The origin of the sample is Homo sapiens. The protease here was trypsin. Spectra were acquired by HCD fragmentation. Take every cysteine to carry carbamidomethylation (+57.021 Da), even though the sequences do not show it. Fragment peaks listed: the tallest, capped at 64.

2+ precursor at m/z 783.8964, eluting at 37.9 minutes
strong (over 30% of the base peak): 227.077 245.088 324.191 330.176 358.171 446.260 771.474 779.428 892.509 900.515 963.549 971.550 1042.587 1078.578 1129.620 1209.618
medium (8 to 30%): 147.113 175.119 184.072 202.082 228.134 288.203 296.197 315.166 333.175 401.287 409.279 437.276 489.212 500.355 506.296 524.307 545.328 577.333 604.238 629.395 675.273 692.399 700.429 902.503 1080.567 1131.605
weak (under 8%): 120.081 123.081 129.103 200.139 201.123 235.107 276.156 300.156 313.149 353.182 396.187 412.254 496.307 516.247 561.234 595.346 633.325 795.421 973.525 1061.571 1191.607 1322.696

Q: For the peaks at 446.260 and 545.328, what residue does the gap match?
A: A difference of 99.068 is observed; it matches valine (V), residue mass 99.068.

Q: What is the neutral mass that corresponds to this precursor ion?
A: 1565.778 Da; that is (m/z − 1.00728) times 2.

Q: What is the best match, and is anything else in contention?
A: (+43.01)-SNLMDAISFVLGEK (confident, 99%)

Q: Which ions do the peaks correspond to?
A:
| m/z | ion |
|---|---|
| 120.081 | imm. F |
| 129.103 | y1-H2O |
| 147.113 | y1 |
| 200.139 | int(NL-CO) |
| 201.123 | int(IS) |
| 227.077 | b2-H2O |
| 228.134 | int(NL) |
| 235.107 | int(SF) |
| 245.088 | b2 |
| 276.156 | y2 |
| 300.156 | int(DAI) |
| 315.166 | y3-H2O |
| 330.176 | a3 |
| 333.175 | y3 |
| 358.171 | b3 |
| 446.260 | y4 |
| 489.212 | b4 |
| 545.328 | y5 |
| 604.238 | b5 |
| 675.273 | b6 |
| 692.399 | y6 |
| 779.428 | y7 |
| 892.509 | y8 |
| 963.549 | y9 |
| 1078.578 | y10 |
| 1191.607 | y11-H2O |
| 1209.618 | y11 |
| 1322.696 | y12 |